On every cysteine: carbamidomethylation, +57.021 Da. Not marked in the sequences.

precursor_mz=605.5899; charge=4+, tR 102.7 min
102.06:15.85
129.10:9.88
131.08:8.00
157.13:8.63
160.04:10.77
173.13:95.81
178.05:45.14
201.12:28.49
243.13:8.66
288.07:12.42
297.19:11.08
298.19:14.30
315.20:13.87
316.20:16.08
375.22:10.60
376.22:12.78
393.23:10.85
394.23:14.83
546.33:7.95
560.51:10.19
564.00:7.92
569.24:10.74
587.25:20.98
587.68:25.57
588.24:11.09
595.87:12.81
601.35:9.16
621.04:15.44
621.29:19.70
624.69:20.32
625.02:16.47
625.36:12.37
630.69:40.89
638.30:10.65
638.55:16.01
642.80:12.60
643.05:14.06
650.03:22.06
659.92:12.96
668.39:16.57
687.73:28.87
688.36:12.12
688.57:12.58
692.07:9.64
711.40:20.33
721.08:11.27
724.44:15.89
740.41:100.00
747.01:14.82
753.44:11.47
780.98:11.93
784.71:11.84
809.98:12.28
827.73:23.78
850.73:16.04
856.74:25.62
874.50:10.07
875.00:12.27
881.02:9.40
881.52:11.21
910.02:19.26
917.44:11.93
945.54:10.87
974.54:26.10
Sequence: SLSAIEAELEKVAHQLQALRRG
Match confidence: 0.90
Modified residues: none
Elemental formula: C104H179N33O33
Error: -1.6 ppm
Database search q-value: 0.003
Neutral mass: 2418.330 Da
Residues the ladder does not order: S1-L2, E10-G22
Peak labels:
102.06:15.85 imm. E
129.10:9.88 ?
131.08:8.00 ?
157.13:8.63 ?
160.04:10.77 ?
173.13:95.81 a2
178.05:45.14 ?
201.12:28.49 b2
243.13:8.66 ?
288.07:12.42 ?
297.19:11.08 ?
298.19:14.30 ?
315.20:13.87 ?
316.20:16.08 ?
375.22:10.60 ?
376.22:12.78 ?
393.23:10.85 ?
394.23:14.83 ?
546.33:7.95 ?
560.51:10.19 ?
564.00:7.92 ?
569.24:10.74 ?
587.25:20.98 ?
587.68:25.57 ?
588.24:11.09 ?
595.87:12.81 ?
601.35:9.16 ?
621.04:15.44 ?
621.29:19.70 ?
624.69:20.32 ?
625.02:16.47 ?
625.36:12.37 ?
630.69:40.89 ?
638.30:10.65 ?
638.55:16.01 ?
642.80:12.60 ?
643.05:14.06 ?
650.03:22.06 y17 3+
659.92:12.96 ?
668.39:16.57 ?
687.73:28.87 y18 3+
688.36:12.12 ?
688.57:12.58 ?
692.07:9.64 ?
711.40:20.33 y19 3+
721.08:11.27 ?
724.44:15.89 ?
740.41:100.00 y20 3+
747.01:14.82 ?
753.44:11.47 y13 2+
780.98:11.93 ?
784.71:11.84 ?
809.98:12.28 y14 2+
827.73:23.78 ?
850.73:16.04 ?
856.74:25.62 ?
874.50:10.07 y15 2+
875.00:12.27 y15 2+ M+1
881.02:9.40 ?
881.52:11.21 ?
910.02:19.26 y16 2+
917.44:11.93 ?
945.54:10.87 ?
974.54:26.10 y17 2+

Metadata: organism=Homo sapiens. Recorded for this sample: genotype: CPE knockout. The experiment did not involve protease digestion of the sample. MS/MS acquired on Orbitrap Exploris 480.